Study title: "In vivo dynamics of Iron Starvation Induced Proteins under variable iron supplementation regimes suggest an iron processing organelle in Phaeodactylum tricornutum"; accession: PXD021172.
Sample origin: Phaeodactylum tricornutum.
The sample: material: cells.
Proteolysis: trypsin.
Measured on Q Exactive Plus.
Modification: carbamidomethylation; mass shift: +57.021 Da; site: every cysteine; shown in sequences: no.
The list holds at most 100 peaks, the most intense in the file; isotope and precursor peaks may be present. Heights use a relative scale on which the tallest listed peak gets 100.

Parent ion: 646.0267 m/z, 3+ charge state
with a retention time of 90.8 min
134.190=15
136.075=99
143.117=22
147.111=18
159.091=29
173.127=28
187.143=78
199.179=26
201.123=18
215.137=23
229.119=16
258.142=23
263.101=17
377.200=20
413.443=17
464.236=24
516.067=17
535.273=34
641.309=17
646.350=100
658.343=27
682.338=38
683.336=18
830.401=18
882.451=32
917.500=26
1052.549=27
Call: TLNSLEILGLSIFASTEK - secure
Molecular formula: C87H146N20O29; Precursor error: +0.9 ppm; Explained intensity: 51%; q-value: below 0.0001; Source protein: Uncharacterized protein (PTTT1_LOCUS38925, A0A8J9SSS8); Organism: Phaeodactylum tricornutum; Stretches of unproven order: T1-L2, N3-E6, G9-L10, S11-I12, T16-E17
What each peak is: 147.111 y1, 173.127 int. SL-CO, 187.143 a2, 201.123 int. SL, 215.137 b2, 258.142 y2-H2O, 377.200 y3, 464.236 y4, 535.273 y5, 641.309 b6-NH3, 658.343 b6, 682.338 y6, 683.336 y6 isotope, 882.451 y8, 1052.549 y10